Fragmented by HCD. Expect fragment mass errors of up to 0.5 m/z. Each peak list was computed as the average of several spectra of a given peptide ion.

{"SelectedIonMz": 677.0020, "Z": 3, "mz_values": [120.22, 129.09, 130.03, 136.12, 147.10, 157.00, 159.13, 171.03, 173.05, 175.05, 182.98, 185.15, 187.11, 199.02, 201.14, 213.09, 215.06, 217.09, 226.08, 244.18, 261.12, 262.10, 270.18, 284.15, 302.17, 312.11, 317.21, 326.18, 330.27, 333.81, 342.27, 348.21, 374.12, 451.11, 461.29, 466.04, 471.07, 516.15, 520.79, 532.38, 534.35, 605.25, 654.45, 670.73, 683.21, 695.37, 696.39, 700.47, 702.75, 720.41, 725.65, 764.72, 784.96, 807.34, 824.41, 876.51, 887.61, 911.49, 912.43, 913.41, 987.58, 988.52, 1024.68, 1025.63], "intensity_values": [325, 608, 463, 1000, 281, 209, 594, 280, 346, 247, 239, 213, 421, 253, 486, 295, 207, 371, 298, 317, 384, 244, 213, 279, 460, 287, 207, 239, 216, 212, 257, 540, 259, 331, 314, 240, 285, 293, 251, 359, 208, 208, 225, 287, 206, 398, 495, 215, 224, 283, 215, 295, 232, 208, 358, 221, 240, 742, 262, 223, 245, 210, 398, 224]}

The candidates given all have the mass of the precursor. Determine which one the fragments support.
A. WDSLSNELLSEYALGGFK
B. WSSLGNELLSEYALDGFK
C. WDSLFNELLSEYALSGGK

Result: C, WDSLFNELLSEYALSGGK. The matched b and y ions number 5 for A, 3 for B and 12 for C.

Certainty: 99%
Identified fragments:
ion	m/z
Imm-F	120.22
y1-H2O+	129.09
Imm-Y	136.12
y1+	147.10
Imm-W	159.13
y3-NH3+	244.18
y3+	261.12
b2-H2O+	284.15
b2+	302.17
y4+	348.21
y5+	461.29
y6+	532.38
y7+	695.37
y14++	764.72
b13++	784.96
y8+	824.41
y9+	911.49
y9+ iso1	912.43
b8-H2O+	987.58
y10+	1024.68
y10+ iso1	1025.63